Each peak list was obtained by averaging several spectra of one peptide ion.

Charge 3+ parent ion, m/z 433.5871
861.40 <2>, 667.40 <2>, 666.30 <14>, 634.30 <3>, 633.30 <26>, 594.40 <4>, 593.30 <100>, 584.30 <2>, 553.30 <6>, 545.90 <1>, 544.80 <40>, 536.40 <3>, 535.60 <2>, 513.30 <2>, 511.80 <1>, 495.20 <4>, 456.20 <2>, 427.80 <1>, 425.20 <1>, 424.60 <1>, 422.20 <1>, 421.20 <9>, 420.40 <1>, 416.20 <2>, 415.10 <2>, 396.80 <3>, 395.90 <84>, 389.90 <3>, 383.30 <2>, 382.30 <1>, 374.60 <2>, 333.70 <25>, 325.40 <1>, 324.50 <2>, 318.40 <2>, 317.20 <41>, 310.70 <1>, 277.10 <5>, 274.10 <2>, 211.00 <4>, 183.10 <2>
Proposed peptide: LPVKLDPDFVR
P(correct): 98%
Bonds covered: 6 of 10
Order taken from the database: K4-D6, P7-D8, V10-R11
Peak annotations:
861.40 <2> = none, 667.40 <2> = b6 isotope, 666.30 <14> = b6, 634.30 <3> = y5 isotope, 633.30 <26> = y5, 594.40 <4> = none, 593.30 <100> = y10 2+, 584.30 <2> = y10-H2O 2+, 553.30 <6> = none, 545.90 <1> = none, 544.80 <40> = y9 2+, 536.40 <3> = none, 535.60 <2> = none, 513.30 <2> = b9 2+, 511.80 <1> = none, 495.20 <4> = y8 2+, 456.20 <2> = none, 427.80 <1> = none, 425.20 <1> = none, 424.60 <1> = none, 422.20 <1> = y3 isotope, 421.20 <9> = y3, 420.40 <1> = none, 416.20 <2> = none, 415.10 <2> = none, 396.80 <3> = none, 395.90 <84> = y10 3+, 389.90 <3> = none, 383.30 <2> = none, 382.30 <1> = none, 374.60 <2> = none, 333.70 <25> = b6 2+, 325.40 <1> = none, 324.50 <2> = none, 318.40 <2> = none, 317.20 <41> = y5 2+, 310.70 <1> = none, 277.10 <5> = none, 274.10 <2> = none, 211.00 <4> = none, 183.10 <2> = a2

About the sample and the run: The sample was taken from Escherichia coli. Fragmentation was done with CID. Fragment tolerance: 0.5 m/z.